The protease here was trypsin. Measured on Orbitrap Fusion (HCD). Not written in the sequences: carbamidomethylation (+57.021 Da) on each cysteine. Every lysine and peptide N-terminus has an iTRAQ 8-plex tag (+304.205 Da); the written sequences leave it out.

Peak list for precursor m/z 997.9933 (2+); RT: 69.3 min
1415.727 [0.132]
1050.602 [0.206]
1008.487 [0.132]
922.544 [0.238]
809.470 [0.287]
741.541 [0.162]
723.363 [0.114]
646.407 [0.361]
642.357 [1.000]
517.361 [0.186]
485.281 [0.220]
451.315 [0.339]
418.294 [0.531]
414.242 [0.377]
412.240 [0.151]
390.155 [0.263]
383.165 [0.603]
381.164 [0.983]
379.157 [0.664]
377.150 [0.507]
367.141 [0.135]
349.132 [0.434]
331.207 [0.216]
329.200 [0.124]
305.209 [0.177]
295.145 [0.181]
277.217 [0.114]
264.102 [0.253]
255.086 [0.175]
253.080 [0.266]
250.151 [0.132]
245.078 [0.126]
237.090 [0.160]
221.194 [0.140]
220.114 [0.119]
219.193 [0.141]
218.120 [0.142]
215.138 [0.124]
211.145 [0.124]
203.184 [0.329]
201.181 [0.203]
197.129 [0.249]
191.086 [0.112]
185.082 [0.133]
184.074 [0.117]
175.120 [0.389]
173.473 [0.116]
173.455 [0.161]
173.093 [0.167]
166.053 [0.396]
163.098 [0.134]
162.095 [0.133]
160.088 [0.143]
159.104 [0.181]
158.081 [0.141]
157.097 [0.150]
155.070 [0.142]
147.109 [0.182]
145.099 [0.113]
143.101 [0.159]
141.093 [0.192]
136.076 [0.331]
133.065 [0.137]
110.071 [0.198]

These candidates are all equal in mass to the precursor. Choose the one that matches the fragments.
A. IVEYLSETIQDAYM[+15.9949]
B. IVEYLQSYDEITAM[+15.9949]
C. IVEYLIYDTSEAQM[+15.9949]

B

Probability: 0.99
Explained peaks:
136.076  Imm-Y
166.053  y1
173.093  y2-CH4SO
237.090  y2
305.209  tag ion
418.294  b1
517.361  b2
646.407  b3
809.470  b4
922.544  b5
1050.602  b6
1415.727  b9